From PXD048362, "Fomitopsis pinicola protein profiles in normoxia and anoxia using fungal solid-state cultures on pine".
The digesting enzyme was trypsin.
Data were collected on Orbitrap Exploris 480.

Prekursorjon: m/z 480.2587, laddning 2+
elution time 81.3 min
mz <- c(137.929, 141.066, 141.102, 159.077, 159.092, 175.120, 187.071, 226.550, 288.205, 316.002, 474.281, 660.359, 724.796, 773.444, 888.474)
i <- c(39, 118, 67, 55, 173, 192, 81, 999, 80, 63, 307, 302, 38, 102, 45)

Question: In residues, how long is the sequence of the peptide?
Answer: Residues: 7.

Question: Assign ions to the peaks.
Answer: y3 474.281 | y4 660.359 | y1 175.120 | imm. W 159.092 | y5 773.444 | b2 187.071 | y2 288.205 | a2 159.077 | y6 888.474

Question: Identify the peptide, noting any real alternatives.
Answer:
1) ADLWWLR (0.99)

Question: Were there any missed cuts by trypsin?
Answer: There are none.

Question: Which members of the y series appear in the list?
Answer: y1, y2, y3, y4, y5 and y6.

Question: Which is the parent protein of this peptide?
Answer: AICARFT/IMPCHase bienzyme (DAEQUDRAFT_744588, A0A165RIX0, Daedalea quercina), residues 470 to 476 (shared; other genes: 1).

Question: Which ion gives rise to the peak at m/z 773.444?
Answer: m/z: 773.444 | Ion: y5 | Description: the last 5 residues (LWWLR), charge 1+